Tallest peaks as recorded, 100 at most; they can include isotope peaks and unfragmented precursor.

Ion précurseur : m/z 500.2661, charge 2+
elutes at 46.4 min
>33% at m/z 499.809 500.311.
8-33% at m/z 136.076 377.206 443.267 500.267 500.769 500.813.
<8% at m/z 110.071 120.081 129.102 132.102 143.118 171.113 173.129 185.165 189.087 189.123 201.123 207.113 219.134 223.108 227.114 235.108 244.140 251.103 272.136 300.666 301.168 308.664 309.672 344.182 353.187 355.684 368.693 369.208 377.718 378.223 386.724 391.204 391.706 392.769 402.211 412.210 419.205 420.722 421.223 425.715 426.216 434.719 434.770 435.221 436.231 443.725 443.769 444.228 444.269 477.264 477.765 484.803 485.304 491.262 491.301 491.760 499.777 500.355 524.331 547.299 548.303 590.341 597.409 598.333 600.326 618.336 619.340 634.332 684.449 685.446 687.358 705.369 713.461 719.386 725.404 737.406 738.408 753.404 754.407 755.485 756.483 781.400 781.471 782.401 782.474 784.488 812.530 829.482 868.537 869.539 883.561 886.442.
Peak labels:
  132.102 y(1)
  219.134 y(2)
  272.136 b(2)
  419.205 b(3)
  547.299 b(4)
  618.336 b(5)
  309.672 b(5)^2
  781.400 b(6)
  391.204 b(6)^2
  434.719 b(7)^2
  201.123 y(2)-H2O
  435.221 y(4)-H2O
  600.326 b(5)-H2O
  300.666 b(5)-H2O^2
  425.715 b(7)-H2O^2
  244.140 a(2)
  590.341 a(5)
  753.404 a(6)
  491.262 precursor-H2O^2
  500.267 precursor^2
  120.081 F immonium
  136.076 Y immonium
  301.168 b(5)-H2O^2 iso1
  391.706 b(6)^2 iso1
  426.216 b(7)-H2O^2 iso1
  491.760 precursor-H2O^2 iso1
  500.769 precursor^2 iso1
  548.303 b(4) iso1
  619.340 b(5) iso1
  754.407 a(6) iso1
  782.401 b(6) iso1
Best hit: RDFKAYSL
Confidence in the match: 99%
PTMs: none
Elemental formula: C46H70N12O13
Mass error: -0.9 ppm
Share of listed intensity explained: 27%
Backbone bonds with an ion: 6 of 7
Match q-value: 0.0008
From protein: EPM2A-interacting protein 1 (EPM2AIP1, Q7L775)
Position in protein: 170-177
Taxon: Homo sapiens
Neutral mass: 998.518 Da
Stretches of unproven order: R1-D2

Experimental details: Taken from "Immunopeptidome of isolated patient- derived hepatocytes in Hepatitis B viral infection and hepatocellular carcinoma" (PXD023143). The sample was obtained from Homo sapiens. Sample conditions: extract: HLA-I bound peptides (immunoprecipitation). Protease treatment was omitted before the peptides were measured. The measurements used Orbitrap Fusion Lumos as the mass spectrometer and HCD for fragmentation.